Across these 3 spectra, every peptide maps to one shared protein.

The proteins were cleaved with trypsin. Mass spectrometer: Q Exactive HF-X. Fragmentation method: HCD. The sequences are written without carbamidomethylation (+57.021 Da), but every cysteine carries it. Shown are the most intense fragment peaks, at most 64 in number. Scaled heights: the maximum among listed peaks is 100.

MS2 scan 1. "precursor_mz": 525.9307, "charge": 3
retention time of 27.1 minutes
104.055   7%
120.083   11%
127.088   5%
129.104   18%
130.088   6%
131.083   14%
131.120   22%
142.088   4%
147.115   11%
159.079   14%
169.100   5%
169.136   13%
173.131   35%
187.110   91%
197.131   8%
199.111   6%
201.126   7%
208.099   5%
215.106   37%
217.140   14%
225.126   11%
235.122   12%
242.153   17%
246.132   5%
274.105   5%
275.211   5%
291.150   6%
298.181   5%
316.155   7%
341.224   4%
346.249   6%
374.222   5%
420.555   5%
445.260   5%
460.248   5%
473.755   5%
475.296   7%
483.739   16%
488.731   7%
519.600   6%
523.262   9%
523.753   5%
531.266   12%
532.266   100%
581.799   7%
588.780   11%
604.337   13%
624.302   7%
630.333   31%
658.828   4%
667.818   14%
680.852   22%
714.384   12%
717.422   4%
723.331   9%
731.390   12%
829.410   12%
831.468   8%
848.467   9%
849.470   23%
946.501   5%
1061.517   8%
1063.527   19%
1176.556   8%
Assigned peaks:
mz,ion
147.115,y1
275.211,y2
346.249,y3
475.296,y4
604.337,y5
717.422,y6
831.468,y7
946.501,y8
473.755,y8^2
1061.517,y9
531.266,y9^2
1176.556,y10
588.780,y10^2
624.302,y11^2
667.818,y12^2
242.153,b2
129.104,y1-H2O
130.088,y1-NH3
723.331,y13-NH3^2
225.126,b2-NH3
274.105,internal SAD
Top hit: LQSADN[Deamidated]DNLEEAKK
Match confidence: confident

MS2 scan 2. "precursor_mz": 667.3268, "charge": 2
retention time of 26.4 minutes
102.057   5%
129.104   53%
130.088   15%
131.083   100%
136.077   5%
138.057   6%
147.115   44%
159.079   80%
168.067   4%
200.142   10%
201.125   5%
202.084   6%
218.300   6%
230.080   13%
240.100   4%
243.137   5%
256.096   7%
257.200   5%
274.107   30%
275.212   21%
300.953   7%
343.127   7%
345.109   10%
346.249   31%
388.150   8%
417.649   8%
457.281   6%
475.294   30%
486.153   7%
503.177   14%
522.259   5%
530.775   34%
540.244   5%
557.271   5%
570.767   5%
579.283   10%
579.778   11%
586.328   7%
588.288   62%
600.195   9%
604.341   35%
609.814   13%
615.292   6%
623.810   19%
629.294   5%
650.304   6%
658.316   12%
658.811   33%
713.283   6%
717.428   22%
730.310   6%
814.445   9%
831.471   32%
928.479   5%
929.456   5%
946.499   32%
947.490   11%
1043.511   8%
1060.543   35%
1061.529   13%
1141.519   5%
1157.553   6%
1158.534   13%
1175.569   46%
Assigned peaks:
mz,ion
147.115,y1
275.212,y2
346.249,y3
475.294,y4
604.341,y5
717.428,y6
831.471,y7
946.499,y8
1060.543,y9
530.775,y9^2
1175.569,y10
588.288,y10^2
623.810,y11^2
159.079,b2
274.107,b3
388.150,b4
503.177,b5
730.310,b7
129.104,y1-H2O
130.088,y1-NH3
257.200,y2-H2O
457.281,y4-H2O
586.328,y5-H2O
814.445,y7-NH3
928.479,y8-H2O
1043.511,y9-NH3
522.259,y9-NH3^2
1157.553,y10-H2O
1158.534,y10-NH3
579.283,y10-H2O^2
579.778,y10-NH3^2
615.292,y11-NH3^2
256.096,b3-H2O
486.153,b5-NH3
600.195,b6-NH3
713.283,b7-NH3
131.083,a2
658.316,precursor-H2O^2
658.811,precursor-NH3^2
200.142,internal AK
202.084,internal DN-CO
230.080,internal DN
243.137,internal LE
345.109,internal DND
102.057,immonium E
Top hit: SADNDNLEEAKK
Match confidence: confident

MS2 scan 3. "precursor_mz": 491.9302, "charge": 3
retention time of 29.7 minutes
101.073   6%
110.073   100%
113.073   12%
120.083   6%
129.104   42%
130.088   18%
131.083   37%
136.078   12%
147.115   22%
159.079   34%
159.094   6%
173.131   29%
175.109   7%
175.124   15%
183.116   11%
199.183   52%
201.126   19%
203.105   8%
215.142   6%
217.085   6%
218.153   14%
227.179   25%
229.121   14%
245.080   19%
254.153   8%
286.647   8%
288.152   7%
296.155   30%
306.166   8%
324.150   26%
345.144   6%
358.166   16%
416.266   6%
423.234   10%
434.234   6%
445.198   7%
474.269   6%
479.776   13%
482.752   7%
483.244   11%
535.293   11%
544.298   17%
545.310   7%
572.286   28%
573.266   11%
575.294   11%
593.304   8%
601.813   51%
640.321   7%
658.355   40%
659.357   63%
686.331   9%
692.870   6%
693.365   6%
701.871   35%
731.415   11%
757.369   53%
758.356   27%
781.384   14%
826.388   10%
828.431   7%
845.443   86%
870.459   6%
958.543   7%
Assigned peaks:
mz,ion
147.115,y1
218.153,y2
474.269,y4
731.415,y6
423.234,y7^2
958.543,y8
479.776,y8^2
544.298,y9^2
601.813,y10^2
658.355,y11^2
701.871,y12^2
159.079,b2
129.104,y1-H2O
130.088,y1-NH3
201.126,y2-NH3
828.431,y7-NH3
535.293,y9-H2O^2
593.304,y10-NH3^2
692.870,y12-H2O^2
693.365,y12-NH3^2
254.153,b3-H2O
131.083,a2
358.166,internal LDE
445.198,internal SLDE
101.073,immonium Q
Top hit: ASLDEINKEQQAK
Match confidence: confident

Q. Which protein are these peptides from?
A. 3D domain-containing protein (RAK27_02780, A0AAW9JVB1, Carnobacterium maltaromaticum).

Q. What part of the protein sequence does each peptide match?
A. ASLDEINKEQQAK (27-39), LQSADNDNLEEAKK (138-151), SADNDNLEEAKK (140-151).

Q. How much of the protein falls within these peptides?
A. They cover 7% of the protein, 27 of its 364 residues.